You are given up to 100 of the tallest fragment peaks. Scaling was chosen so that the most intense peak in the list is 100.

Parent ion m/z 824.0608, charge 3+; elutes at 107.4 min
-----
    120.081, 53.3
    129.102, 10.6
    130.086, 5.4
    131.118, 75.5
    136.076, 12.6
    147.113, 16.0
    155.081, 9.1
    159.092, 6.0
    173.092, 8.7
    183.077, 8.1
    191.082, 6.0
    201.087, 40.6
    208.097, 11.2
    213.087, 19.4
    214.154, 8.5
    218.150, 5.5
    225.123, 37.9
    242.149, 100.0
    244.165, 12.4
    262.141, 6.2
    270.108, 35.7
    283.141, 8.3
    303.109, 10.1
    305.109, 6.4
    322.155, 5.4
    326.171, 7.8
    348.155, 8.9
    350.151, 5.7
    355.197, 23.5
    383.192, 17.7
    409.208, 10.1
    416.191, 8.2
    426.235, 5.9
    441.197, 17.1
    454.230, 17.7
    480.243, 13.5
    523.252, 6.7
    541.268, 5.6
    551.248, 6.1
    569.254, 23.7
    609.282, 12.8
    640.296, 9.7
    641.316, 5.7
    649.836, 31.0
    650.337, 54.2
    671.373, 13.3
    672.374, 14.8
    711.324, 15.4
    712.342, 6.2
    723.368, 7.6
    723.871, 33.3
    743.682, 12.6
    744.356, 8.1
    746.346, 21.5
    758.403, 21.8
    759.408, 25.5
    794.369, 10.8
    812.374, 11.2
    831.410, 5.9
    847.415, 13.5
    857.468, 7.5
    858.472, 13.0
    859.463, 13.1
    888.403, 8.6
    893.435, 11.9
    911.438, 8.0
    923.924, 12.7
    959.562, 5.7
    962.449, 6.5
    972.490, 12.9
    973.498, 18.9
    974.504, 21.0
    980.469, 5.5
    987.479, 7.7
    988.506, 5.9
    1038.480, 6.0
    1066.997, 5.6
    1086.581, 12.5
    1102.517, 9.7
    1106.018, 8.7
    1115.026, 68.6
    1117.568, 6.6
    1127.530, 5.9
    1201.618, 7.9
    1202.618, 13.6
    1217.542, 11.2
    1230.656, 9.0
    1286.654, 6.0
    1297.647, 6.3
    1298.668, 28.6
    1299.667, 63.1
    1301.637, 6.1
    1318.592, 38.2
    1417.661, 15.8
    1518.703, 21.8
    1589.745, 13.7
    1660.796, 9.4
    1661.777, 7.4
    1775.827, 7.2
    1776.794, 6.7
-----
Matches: {"LQPGDIADAATVTDDQIHEAFDK": "high, 99%"}
Mods: none; Molecular formula: C106H164N28O40; Precursor mass error: -2.2 ppm; Share of listed intensity explained: 41%; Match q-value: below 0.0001; Observed mass: 2469.161 Da; Residues whose order the peaks leave open: L1-Q2, P3-D5, Q16-I17
Peaks accounted for: 120.081 = imm F, 129.102 = y1-H2O, 130.086 = y1-NH3, 147.113 = y1, 214.154 = a2, 225.123 = b2-NH3, 242.149 = b2, 262.141 = y2, 270.108 = internal PGD, 283.141 = internal QPG, 383.192 = internal PGDI, 409.208 = y3, 454.230 = internal PGDIA, 480.243 = y4, 569.254 = internal PGDIAD, 609.282 = y5, 743.682 = y21^3, 746.346 = y6, 888.403 = y16^2, 923.924 = y17^2, 980.469 = y18^2, 987.479 = y8, 1102.517 = y9, 1106.018 = y21-H2O^2, 1115.026 = y21^2, 1217.542 = y10, 1318.592 = y11, 1417.661 = y12, 1518.703 = y13, 1589.745 = y14, 1660.796 = y15
Probably mixed in: EAFPDLDVSPENLAK, charge 2, m/z 822.91; its peaks: 201.087 = b2, 218.150 = y2, 348.155 = b3, 671.373 = y6, 758.403 = y7, 857.468 = y8

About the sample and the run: Proteins were digested with trypsin. Spectra were recorded on Orbitrap Exploris 480 using HCD fragmentation.